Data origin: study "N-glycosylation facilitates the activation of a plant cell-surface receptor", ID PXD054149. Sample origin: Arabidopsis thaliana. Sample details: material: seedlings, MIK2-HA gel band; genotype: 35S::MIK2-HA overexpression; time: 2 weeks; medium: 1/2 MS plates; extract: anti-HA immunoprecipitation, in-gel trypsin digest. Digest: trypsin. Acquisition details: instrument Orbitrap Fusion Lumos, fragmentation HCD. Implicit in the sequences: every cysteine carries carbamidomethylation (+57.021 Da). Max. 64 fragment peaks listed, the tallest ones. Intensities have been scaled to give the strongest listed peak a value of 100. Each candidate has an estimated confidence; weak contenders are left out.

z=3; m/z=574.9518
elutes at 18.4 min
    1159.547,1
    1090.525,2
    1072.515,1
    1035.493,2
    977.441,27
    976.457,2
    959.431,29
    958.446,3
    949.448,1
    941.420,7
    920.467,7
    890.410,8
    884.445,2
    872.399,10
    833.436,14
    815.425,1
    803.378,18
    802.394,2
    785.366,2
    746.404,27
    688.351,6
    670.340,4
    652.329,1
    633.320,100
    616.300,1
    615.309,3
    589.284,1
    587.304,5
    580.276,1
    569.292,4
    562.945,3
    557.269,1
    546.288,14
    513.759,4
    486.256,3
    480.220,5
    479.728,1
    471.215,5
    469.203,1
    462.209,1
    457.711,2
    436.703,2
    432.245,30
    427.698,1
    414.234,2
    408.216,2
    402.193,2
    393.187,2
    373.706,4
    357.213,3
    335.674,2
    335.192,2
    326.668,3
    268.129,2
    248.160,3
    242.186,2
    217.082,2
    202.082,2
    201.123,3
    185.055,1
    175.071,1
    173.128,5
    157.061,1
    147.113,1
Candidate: KLN[Deamidated]ETTDSSISNPSTK
Confidence: 99%
Modifications: deamidation on N3
Theoretical neutral mass: 1721.8319 Da
Error: +0.9 ppm
Backbone bonds with an ion: 14 of 15
Order taken from the database: K1-L2
Ion assignments: 147.113 y1, 157.061 int(SS-H2O), 173.128 int(SI-CO), 175.071 int(SS), 201.123 int(SI), 202.082 int(SN), 217.082 int(TD), 242.186 b2, 248.160 y2, 335.192 y3, 335.674 b6-H2O++, 357.213 b3, 373.706 y7++, 393.187 b7-H2O++, 402.193 b7++, 408.216 y8-H2O++, 414.234 y4-H2O, 432.245 y4, 436.703 b8-H2O++, 480.220 b9-H2O++, 486.256 b4, 546.288 y5, 569.292 b5-H2O, 580.276 b11-H2O++, 587.304 b5, 589.284 b11++, 615.309 y6-H2O, 633.320 y6, 670.340 b6-H2O, 688.351 b6, 746.404 y7, 785.366 b7-H2O, 803.378 b7, 815.425 y8-H2O, 833.436 y8, 872.399 b8-H2O, 890.410 b8, 920.467 y9, 949.448 a9, 959.431 b9-H2O, 977.441 b9, 1035.493 y10, 1072.515 b10-H2O, 1090.525 b10, 1159.547 b11-H2O